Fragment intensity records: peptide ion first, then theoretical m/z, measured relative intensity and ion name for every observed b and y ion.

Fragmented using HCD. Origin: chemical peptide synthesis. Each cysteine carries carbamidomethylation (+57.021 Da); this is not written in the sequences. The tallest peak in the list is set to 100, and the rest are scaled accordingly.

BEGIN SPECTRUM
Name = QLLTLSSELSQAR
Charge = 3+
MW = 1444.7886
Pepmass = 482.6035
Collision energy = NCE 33
175.12;23.47 = y1
242.15;10.90 = b2
246.16;9.69 = y2
287.67;2.04 = y5++
355.23;10.24 = b3
374.21;18.46 = y3
456.28;10.31 = b4
461.25;100.00 = y4
569.37;3.68 = b5
574.33;60.35 = y5
703.37;12.72 = y6
790.41;14.58 = y7
877.44;6.87 = y8
END SPECTRUM

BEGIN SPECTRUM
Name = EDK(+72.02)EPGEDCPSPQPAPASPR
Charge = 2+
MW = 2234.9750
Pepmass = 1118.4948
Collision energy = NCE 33
175.12;35.52 = y1
272.17;100.00 = y2
445.19;10.92 = b3
574.24;16.78 = b4
END SPECTRUM

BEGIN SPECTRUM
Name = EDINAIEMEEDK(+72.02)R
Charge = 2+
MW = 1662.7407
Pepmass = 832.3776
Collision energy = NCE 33
175.12;40.33 = y1
245.08;35.16 = b2
358.16;7.00 = b3
375.24;68.21 = y2
472.20;5.16 = b4
490.26;8.20 = y3
543.24;26.39 = b5
619.30;15.66 = y4
748.35;17.38 = y5
879.39;43.92 = y6
1008.43;100.00 = y7
1121.51;55.22 = y8
1192.55;26.32 = y9
1306.59;24.91 = y10
END SPECTRUM

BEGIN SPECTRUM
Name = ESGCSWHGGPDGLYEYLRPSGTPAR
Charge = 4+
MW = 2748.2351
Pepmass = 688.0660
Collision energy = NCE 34
175.12;21.79 = y1
217.08;4.50 = b2
343.21;3.42 = y3
416.22;2.42 = y11+++
421.24;5.47 = y8++
477.78;11.27 = y9++
559.31;53.12 = y10++
623.83;58.11 = y11++
681.67;25.17 = y19+++
685.36;17.24 = y7
705.36;100.00 = y12++
743.70;1.96 = y20+++
761.90;6.35 = y13++
772.71;9.75 = y21+++
790.41;42.02 = y14++
826.05;6.30 = y22+++
845.06;13.56 = y23+++
847.93;18.96 = y15++
874.07;11.46 = y24+++
896.45;12.76 = y16++
924.97;17.22 = y17++
953.48;45.00 = y18++
1022.01;13.78 = y19++
END SPECTRUM

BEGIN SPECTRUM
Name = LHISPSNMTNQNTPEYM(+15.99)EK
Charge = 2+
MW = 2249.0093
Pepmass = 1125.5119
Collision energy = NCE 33
251.15;100.00 = b2
364.23;38.87 = b3
423.19;11.30 = y3
451.27;9.90 = b4
586.25;6.37 = y4
812.35;11.38 = y6
880.43;4.99 = b8
END SPECTRUM

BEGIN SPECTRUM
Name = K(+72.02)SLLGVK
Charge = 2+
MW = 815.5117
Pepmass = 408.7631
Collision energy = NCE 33
147.11;67.43 = y1
246.18;17.48 = y2
288.16;22.39 = b2
303.20;57.96 = y3
401.24;25.54 = b3
416.29;39.94 = y4
514.32;2.61 = b4
529.37;38.72 = y5
571.34;2.70 = b5
616.40;100.00 = y6
670.41;1.19 = b6
END SPECTRUM

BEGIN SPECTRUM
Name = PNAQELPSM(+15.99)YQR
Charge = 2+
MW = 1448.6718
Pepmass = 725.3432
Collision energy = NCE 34
175.12;48.41 = y1
212.10;92.04 = b2
283.14;54.15 = b3
411.20;24.00 = b4
540.24;25.17 = b5
653.33;16.46 = b6
797.36;100.00 = y6
910.45;40.75 = y7
1039.49;34.30 = y8
1238.58;34.45 = y10
END SPECTRUM

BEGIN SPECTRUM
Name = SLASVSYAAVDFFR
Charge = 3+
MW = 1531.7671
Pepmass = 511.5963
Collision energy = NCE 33
175.12;57.28 = y1
201.12;47.41 = b2
322.19;16.49 = y2
342.18;19.69 = y5++
469.26;63.77 = y3
584.28;100.00 = y4
683.35;80.13 = y5
754.39;53.61 = y6
825.43;32.62 = y7
988.49;16.93 = y8
1075.52;20.57 = y9
END SPECTRUM

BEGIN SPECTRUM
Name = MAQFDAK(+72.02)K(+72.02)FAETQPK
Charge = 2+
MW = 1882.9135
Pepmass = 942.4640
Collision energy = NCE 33
147.11;16.21 = y1
203.08;25.34 = b2
244.17;100.00 = y2
331.14;70.41 = b3
372.22;10.87 = y3
473.27;40.16 = y4
478.21;6.64 = b4
532.76;1.33 = b8++
593.24;10.24 = b5
602.31;30.93 = y5
606.29;1.77 = b9++
610.83;4.76 = y9++
664.28;8.62 = b6
673.35;48.34 = y6
820.42;93.31 = y7
864.39;7.42 = b7
1020.54;84.13 = y8
1064.51;7.32 = b8
1211.58;1.55 = b9
1220.65;61.82 = y9
1291.69;47.58 = y10
1406.72;61.13 = y11
1553.78;41.92 = y12
1681.84;3.09 = y13
END SPECTRUM

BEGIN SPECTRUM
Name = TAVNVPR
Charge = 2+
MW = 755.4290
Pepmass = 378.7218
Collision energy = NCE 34
173.09;55.62 = b2
175.12;51.86 = y1
272.16;1.51 = b3
272.17;35.35 = y2
371.24;20.23 = y3
485.28;93.12 = y4
584.35;100.00 = y5
655.39;20.20 = y6
END SPECTRUM